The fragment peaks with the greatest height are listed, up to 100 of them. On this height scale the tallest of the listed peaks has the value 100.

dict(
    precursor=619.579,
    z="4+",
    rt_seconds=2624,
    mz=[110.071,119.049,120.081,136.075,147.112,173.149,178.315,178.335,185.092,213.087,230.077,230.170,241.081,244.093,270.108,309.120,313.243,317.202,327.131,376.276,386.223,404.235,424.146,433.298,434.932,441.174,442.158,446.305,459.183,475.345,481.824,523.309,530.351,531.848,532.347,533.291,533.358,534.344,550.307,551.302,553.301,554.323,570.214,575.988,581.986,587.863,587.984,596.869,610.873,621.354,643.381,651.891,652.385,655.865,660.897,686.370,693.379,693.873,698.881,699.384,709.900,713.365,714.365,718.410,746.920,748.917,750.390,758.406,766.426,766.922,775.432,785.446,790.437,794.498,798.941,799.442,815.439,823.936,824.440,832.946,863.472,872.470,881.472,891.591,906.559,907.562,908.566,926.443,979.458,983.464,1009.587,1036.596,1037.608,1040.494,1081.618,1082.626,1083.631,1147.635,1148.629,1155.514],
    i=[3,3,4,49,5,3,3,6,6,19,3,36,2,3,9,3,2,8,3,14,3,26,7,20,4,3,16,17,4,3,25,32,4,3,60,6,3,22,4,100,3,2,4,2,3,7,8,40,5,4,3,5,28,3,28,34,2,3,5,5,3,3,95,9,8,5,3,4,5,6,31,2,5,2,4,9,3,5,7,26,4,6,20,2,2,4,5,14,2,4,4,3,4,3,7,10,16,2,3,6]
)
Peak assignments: 376.28 [y1 +K[+229.1629]] | 433.30 [y2 +G] | 534.34 [y3 +T] | 446.31 [y4^2 +K[+229.1629]] | 481.82 [y5^2 +A] | 532.35 [y6^2 +T] | 596.87 [y7^2 +E] | 660.90 [y8^2 +Q] | 718.41 [y9^2 +D] | 746.92 [y10^2 +G] | 775.43 [y11^2 +G] | 832.95 [y12^2 +D] | 881.47 [y13^2 +P] | 587.98 [y13^3] | 317.20 [b1 +[+229.1629]-S] | 404.24 [b2 +S] | 551.30 [b3 +F] | 714.37 [b4 +Y] | 926.44 [b6 +PD] | 983.46 [b7 +G] | 1040.49 [b8 +G] | 1155.51 [b9 +D] | 587.86 [y7-H2O^2] | 651.89 [y8-H2O^2] | 652.39 [y8-NH3^2] | 709.90 [y9-NH3^2] | 766.43 [y11-H2O^2] | 766.92 [y11-NH3^2] | 823.94 [y12-H2O^2] | 824.44 [y12-NH3^2] | 872.47 [y13-H2O^2] | 386.22 [b2-H2O] | 533.29 [b3-H2O] | 523.31 [a3] | 686.37 [a4] | 185.09 [int(PD-CO)] | 213.09 [int(PD)] | 230.08 [int(DGG)] | 244.09 [int(DQ)] | 270.11 [int(PDG)] | 327.13 [int(PDGG)] | 442.16 [int(PDGGD)] | 530.35 [int(TAK[+229.1629])] | 570.21 [int(PDGGDQ)] | 120.08 [imm(F)] | 136.08 [imm(Y)] | 230.17 [whole tag]
Peptide: [+229.1629]-SSFYPDGGDQETAK[+229.1629]TGK[+229.1629]
Probability correct: 0.99
Molecular formula: C100[13C]12H174N23[15N]3O36
Theoretical neutral mass: 2474.2898 Da
Backbone bonds with an ion: 16 of 16
Source protein: Bcl-2-associated transcription factor 1 (BCLAF1, Q9NYF8)
Species: Homo sapiens
Measured neutral mass: 2474.287 Da
Stretches of unproven order: none

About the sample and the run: This one is from Homo sapiens. The sample: material: cultured cells. Digestion of the proteins employed trypsin. The fragmentation method was HCD, and the measurements were made on Orbitrap Fusion Lumos.